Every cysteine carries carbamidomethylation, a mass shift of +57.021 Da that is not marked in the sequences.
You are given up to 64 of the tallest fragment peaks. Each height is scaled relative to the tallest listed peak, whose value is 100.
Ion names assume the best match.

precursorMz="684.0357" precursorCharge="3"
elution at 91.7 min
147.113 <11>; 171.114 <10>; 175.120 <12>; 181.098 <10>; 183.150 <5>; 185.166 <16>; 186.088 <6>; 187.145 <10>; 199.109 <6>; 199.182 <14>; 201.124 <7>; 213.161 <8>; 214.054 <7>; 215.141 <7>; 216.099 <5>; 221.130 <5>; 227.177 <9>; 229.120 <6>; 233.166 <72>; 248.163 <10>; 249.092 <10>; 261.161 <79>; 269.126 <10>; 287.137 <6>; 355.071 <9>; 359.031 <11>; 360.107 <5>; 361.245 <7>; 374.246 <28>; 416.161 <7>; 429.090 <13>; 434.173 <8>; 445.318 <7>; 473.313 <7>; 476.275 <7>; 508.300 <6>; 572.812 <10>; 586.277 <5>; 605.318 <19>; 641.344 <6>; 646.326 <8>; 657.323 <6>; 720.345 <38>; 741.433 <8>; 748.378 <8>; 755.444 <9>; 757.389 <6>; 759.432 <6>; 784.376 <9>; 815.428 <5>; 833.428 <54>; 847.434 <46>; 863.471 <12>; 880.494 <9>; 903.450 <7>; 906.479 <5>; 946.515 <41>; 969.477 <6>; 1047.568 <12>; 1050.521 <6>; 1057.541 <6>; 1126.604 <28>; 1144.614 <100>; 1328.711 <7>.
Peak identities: 147.113 (y1) | 248.163 (y2) | 361.245 (y3) | 476.275 (y4) | 605.318 (y5) | 720.345 (y6) | 833.428 (y7) | 946.515 (y8) | 1047.568 (y9) | 1144.614 (y10) | 572.812 (y10(2+)) | 646.326 (y11(2+)) | 261.161 (b2) | 374.246 (b3) | 473.313 (b4) | 906.479 (b8) | 815.428 (y7-18) | 1126.604 (y10-18) | 741.433 (b7-18) | 233.166 (a2) | 445.318 (a4) | 171.114 (int. PT-28) | 181.098 (int. PT-18) | 185.166 (int. LV-28) | 186.088 (int. GQ) | 187.145 (int. TL-28) | 199.109 (int. PT) | 199.182 (int. LL-28) | 201.124 (int. LD-28) | 213.161 (int. LV) | 215.141 (int. TL) | 227.177 (int. LL) | 229.120 (int. LD) | 249.092 (int. TM(+15.99)) | 269.126 (int. GQT-18) | 287.137 (int. GQT) | 360.107 (int. DED) | 434.173 (int. GQTM(+15.99))
Proposed sequence: FLLVGQTM(+15.99)PTLLDEDLTK
Certainty: confident, 99%
Next best: n/a
Calculated monoisotopic mass: 2049.0704 Da; Bonds covered: 14 of 17; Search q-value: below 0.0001; Measured neutral mass: 2049.085 Da; Order taken from the database: F1-L2, G5-T7

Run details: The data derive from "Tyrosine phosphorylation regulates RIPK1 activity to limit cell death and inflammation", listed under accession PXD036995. Species: Homo sapiens. Conditions of this sample: strain: HEK293T; material: cells; genotype: overexpression of Flag-tagged human RIPK1; treatment: anti-Flag pull-down of Flag-RIPK1; extract: anti-Flag immunoprecipitate, in-gel tryptic digest. The peptides result from digestion with trypsin. The measurements used Orbitrap Fusion as the mass spectrometer and HCD for fragmentation.